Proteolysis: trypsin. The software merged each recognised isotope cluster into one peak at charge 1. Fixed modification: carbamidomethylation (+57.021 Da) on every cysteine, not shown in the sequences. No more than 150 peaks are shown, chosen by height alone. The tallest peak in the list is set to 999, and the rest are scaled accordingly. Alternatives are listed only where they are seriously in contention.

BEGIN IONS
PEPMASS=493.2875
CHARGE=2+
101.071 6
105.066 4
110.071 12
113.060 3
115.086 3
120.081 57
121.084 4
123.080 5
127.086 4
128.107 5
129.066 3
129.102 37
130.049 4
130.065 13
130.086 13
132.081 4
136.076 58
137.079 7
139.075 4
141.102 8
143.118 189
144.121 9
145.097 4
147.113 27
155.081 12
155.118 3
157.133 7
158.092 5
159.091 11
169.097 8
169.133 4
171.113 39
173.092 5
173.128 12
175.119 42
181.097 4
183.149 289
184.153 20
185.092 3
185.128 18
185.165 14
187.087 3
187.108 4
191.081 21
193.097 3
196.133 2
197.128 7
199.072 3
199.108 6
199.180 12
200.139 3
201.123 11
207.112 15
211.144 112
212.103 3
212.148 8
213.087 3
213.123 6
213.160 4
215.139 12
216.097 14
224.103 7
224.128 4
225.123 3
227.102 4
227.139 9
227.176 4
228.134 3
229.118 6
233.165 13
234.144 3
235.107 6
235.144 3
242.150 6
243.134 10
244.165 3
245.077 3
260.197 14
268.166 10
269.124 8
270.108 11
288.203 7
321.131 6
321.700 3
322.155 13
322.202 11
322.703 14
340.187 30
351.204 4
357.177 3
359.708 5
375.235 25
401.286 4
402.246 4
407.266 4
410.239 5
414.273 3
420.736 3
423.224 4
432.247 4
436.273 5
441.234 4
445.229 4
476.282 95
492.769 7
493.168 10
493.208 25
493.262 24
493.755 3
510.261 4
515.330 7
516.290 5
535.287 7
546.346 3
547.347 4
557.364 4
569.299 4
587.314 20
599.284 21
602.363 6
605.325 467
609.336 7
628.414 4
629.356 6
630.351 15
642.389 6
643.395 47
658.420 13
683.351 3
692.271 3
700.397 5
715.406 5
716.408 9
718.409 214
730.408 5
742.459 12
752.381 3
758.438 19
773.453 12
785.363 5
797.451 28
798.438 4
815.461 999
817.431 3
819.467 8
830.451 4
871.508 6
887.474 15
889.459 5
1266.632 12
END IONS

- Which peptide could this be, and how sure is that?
  GIPIETSLR - firm, 99%

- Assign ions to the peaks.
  [(143.118, "a2"), (144.121, "a2 13C"), (158.092, "y1-NH3"), (171.113, "b2"), (173.128, "SL-CO internal"), (175.119, "y1"), (183.149, "IP-CO internal"), (184.153, "IP-CO internal 13C"), (201.123, "SL internal"), (211.144, "IP internal"), (212.148, "IP internal 13C"), (215.139, "IE-CO internal"), (225.123, "IE-H2O internal"), (243.134, "IE internal"), (268.166, "b3"), (288.203, "y2"), (340.187, "PIE internal"), (359.708, "y6(2+)"), (375.235, "y3"), (441.234, "PIET internal"), (476.282, "y4"), (587.314, "y5-H2O"), (605.325, "y5"), (700.397, "y6-H2O"), (718.409, "y6"), (797.451, "y7-H2O"), (798.438, "y7-NH3"), (815.461, "y7")]